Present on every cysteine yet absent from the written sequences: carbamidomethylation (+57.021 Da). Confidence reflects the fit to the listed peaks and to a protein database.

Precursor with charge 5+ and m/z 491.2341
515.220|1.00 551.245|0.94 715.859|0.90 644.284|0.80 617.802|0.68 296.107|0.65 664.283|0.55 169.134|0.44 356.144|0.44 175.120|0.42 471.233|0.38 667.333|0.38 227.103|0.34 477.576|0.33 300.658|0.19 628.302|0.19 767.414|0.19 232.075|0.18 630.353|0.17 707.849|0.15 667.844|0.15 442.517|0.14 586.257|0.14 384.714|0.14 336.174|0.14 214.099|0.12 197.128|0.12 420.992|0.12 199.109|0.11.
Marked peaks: 175.120 [y1], 630.353 [y6], 767.414 [y7], 617.802 [y11²⁺], 667.333 [y12²⁺], 715.859 [y13²⁺], 477.576 [y13³⁺], 515.220 [b5], 628.302 [b6], 551.245 [b10-H2O²⁺], 169.134 [internal-PV-CO], 197.128 [internal-PV], 232.075 [internal-AC]
Suggested sequence: GRDGEIACYPVSENHHEGGVLR
Estimated probability: 90%
Other candidates: none
Formula: C102H158N34O35S
Calculated mass: 2451.1350 Da
Intensity explained: 57%
Bond coverage: 8 of 21
From protein: N5-carboxyaminoimidazole ribonucleotide synthase (purK, A0A0H3CBG8)
Position in protein: 200-221
Neutral mass: 2451.134 Da

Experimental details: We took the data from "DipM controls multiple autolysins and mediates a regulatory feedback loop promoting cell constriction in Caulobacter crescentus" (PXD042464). Taxon: Caulobacter vibrioides. The sample: strain: NA1000 derivative; material: cells; extract: anti-FLAG co-immunoprecipitation after formaldehyde crosslinking. Proteins were subjected to digestion with trypsin. MS instrument: Q Exactive Plus | fragmentation: HCD.